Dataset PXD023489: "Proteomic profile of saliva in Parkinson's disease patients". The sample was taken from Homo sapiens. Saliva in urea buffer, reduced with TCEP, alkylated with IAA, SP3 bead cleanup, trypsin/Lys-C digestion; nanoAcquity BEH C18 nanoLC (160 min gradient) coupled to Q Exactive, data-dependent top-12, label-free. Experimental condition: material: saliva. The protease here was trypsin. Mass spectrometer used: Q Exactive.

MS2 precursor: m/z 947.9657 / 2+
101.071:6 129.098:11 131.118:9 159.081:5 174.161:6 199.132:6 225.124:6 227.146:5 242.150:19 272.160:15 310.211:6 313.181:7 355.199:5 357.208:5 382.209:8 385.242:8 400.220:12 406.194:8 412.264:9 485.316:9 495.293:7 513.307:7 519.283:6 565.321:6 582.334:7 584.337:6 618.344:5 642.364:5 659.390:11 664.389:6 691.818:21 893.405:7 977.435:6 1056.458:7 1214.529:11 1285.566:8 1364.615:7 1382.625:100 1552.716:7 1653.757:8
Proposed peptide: LQTGLPAGTYC(cam)DVISGDK (secure)
Molecular formula: C81H131N21O29S
Theoretical neutral mass: 1893.9142 Da
Share of listed intensity explained: 66%
Bond coverage: 11 of 17
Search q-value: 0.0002
Fragment annotation: 406.194 y4 | 519.283 y5 | 618.344 y6 | 893.405 y8 | 1056.458 y9 | 1214.529 y11 | 1285.566 y12 | 1382.625 y13 | 691.818 y13 2+ | 1552.716 y15 | 1653.757 y16 | 242.150 b2 | 400.220 b4 | 513.307 b5 | 1364.615 y13-H2O | 225.124 b2-NH3 | 382.209 b4-H2O | 495.293 b5-H2O | 272.160 int. TGL | 101.071 imm(Q)